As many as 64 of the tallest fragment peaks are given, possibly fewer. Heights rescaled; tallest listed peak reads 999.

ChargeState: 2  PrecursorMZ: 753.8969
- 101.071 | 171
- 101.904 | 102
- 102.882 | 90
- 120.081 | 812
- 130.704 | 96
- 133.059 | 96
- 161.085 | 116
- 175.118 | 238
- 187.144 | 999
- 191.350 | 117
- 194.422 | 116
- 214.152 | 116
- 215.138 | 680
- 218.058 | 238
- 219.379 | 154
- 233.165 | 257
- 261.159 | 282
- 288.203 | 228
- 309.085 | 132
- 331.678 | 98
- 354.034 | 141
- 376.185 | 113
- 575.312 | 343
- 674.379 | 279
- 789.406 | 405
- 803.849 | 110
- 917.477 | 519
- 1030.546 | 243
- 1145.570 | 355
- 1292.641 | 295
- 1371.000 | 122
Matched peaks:
* 175.12 = y1
* 288.20 = y2
* 575.31 = y5
* 674.38 = y6
* 789.41 = y7
* 1030.55 = y9
* 1145.57 = y10
* 1292.64 = y11
* 215.14 = b2
* 187.14 = a2
* 233.17 = int(LF-CO)
* 261.16 = int(LF)
* 376.19 = int(LFD)
* 101.07 = imm Q
* 120.08 = imm F
Best hit: TLFDLQDVSAEIR (confidence 99%)
Modifications: none
Measured neutral mass: 1505.779 Da
Residues the ladder does not order: T1-L2, L5-Q6, S9-E11

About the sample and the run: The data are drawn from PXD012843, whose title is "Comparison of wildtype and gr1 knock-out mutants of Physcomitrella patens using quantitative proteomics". organism=Physcomitrium patens. Sample details: material: protonema; treatment: high light; time: 1 h; mixed genotypes: wild type background (plastid roGFP2 sensor line) and gr1 knockout. Protease for the digest: trypsin. MS/MS on Q Exactive, fragmentation by HCD.